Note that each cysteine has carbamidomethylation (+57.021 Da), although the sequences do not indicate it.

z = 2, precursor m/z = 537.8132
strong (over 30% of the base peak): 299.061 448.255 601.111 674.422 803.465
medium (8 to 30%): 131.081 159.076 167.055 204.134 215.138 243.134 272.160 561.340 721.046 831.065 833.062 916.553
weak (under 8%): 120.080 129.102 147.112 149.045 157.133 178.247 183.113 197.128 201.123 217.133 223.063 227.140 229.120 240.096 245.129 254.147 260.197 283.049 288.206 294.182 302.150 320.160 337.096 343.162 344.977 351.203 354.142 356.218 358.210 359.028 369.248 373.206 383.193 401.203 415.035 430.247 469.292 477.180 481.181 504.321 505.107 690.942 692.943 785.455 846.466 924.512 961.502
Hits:
* SALELIPFGK: 99%
Mass error: -0.2 ppm
Matched intensity: 58%
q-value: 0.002
Specificity: one end was not made by the enzyme
Residues whose order the peaks leave open: S1-A2
Fragment ions: immonium F (120.080); y1-H2O (129.102); a2 (131.081); y1 (147.112); b2 (159.076); y2 (204.134); internal-LE-CO (215.138); internal-PF-CO (217.133); internal-LE (243.134); internal-PF (245.129); b3-H2O (254.147); b3 (272.160); internal-PFG (302.150); y3 (351.203); internal-LEL (356.218); internal-IPF (358.210); a4 (373.206); b4-H2O (383.193); b4 (401.203); y4-H2O (430.247); y4 (448.255); y5 (561.340); y6 (674.422); y7-H2O (785.455); y7 (803.465); y8 (916.553)

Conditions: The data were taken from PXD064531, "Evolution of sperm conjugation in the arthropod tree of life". Digestion of the proteins employed trypsin. Acquisition instrument: Orbitrap Fusion Lumos.